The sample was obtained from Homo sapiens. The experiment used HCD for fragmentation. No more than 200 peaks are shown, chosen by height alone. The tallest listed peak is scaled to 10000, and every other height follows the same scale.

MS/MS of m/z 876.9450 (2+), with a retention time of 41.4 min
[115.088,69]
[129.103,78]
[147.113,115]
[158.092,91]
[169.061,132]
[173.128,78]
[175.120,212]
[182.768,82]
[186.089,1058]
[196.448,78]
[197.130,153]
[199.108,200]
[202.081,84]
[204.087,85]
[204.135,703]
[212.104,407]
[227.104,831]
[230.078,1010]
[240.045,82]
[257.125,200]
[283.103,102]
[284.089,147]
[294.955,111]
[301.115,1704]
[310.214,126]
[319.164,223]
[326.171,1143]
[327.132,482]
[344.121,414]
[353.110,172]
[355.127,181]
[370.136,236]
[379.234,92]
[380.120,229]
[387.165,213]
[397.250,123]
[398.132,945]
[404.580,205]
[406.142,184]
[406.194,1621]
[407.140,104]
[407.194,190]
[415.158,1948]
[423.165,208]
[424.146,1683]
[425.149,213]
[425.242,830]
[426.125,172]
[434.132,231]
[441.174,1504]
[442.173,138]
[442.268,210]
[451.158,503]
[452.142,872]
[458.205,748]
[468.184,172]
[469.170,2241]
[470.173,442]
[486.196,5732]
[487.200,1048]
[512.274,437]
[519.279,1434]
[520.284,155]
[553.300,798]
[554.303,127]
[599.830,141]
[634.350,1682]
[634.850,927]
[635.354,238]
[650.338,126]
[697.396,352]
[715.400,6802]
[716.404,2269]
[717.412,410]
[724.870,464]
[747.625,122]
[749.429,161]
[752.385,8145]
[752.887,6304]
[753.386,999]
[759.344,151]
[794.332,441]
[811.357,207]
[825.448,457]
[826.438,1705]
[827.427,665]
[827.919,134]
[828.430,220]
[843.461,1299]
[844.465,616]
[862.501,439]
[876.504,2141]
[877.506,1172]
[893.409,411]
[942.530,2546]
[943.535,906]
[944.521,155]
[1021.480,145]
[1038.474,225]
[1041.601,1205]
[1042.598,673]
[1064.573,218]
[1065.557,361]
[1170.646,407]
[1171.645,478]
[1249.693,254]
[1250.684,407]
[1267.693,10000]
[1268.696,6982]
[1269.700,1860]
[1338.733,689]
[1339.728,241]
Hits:
1) ANDNAPEVVQPVLSDGK | near certain, 99%
Molecular formula: C74H121N21O28
Monoisotopic mass: 1751.8690 Da
Protein match: Protocadherin-12 (PCDH12, Q9NPG4)
Organism: Homo sapiens
Observed mass: 1751.875 Da
Annotated peaks: y1-H2O at 129.103; y1 at 147.113; a2 at 158.092; b2-NH3 at 169.061; b2 at 186.089; int(PV) at 197.130; int(PE-CO) at 199.108; int(ND-CO) at 202.081; y2 at 204.135; int(PE) at 227.104; int(ND) at 230.078; b3-H2O at 283.103; b3-NH3 at 284.089; b3 at 301.115; int(PVL) at 310.214; y3 at 319.164; int(PEV) at 326.171; int(NDN) at 344.121; a4 at 387.165; b4-NH3 at 398.132; y4 at 406.194; y4 isotope at 407.194; b4 at 415.158; int(PEVV) at 425.242; b5-H2O at 468.184; b5-NH3 at 469.170; b5-NH3 isotope at 470.173; b5 at 486.196; b5 isotope at 487.200; int(PVLSD) at 512.274; y5 at 519.279; y5 isotope at 520.284; int(PEVVQ) at 553.300; int(PEVVQ) isotope at 554.303; y12++ at 634.350; y12++ isotope at 634.850; y12++ 2nd isotope at 635.354; y7-H2O at 697.396; y7 at 715.400; y7 isotope at 716.404; y7 2nd isotope at 717.412; b8-NH3 at 794.332; b8 at 811.357; y8-H2O at 825.448; y8-NH3 at 826.438; y8 at 843.461; y8 isotope at 844.465; b9-NH3 at 893.409; y9 at 942.530; y9 isotope at 943.535; y10 at 1041.601; y10 isotope at 1042.598; y11 at 1170.646; y11 isotope at 1171.645; y12-H2O at 1249.693; y12 at 1267.693; y12 isotope at 1268.696; y12 2nd isotope at 1269.700; y13 at 1338.733; y13 isotope at 1339.728